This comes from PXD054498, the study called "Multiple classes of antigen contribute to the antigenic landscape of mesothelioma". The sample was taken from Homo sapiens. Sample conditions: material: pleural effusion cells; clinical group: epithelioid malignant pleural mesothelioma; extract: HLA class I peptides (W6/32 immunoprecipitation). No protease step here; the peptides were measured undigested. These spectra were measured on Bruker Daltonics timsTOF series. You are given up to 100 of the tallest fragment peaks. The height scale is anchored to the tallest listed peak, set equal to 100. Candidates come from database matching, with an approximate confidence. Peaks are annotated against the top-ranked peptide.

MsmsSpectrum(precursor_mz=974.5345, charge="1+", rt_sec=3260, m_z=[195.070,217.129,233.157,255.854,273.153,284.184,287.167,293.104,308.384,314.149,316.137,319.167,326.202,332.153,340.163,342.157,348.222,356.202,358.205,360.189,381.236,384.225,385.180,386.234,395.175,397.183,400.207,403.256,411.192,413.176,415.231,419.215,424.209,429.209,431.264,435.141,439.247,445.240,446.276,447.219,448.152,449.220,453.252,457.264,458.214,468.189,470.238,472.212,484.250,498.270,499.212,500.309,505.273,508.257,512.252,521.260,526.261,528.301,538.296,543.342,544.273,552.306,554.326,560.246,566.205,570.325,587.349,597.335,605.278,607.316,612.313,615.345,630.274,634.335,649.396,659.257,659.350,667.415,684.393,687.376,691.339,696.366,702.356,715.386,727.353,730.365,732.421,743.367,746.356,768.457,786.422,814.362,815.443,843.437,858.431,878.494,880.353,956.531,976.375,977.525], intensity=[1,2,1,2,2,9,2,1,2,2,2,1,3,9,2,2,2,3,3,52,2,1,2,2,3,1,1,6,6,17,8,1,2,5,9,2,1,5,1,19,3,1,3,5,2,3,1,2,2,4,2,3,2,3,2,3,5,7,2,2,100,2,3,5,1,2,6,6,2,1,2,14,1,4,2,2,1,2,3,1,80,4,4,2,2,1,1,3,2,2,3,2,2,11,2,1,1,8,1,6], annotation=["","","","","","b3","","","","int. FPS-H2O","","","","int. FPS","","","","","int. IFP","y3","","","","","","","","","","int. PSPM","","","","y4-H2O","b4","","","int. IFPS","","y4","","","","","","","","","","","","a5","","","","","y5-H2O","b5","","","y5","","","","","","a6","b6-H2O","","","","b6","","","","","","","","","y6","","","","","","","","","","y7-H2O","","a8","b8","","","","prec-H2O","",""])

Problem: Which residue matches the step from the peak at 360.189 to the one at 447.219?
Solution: Observed 87.030, residue mass 87.032, matched to serine (S).

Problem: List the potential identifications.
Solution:
- VAIFPSPML - 0.99

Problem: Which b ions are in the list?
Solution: b3, b4, b5, b6 and b8.

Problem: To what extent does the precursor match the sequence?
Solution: The deviation from the calculated m/z of 974.5380 is -3.5 ppm.

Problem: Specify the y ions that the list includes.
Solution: y3, y4, y5 and y6.

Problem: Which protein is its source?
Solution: Bifunctional 3'-phosphoadenosine 5'-phosphosulfate synthase 2 (PAPSS2, O95340), residues 478 to 486.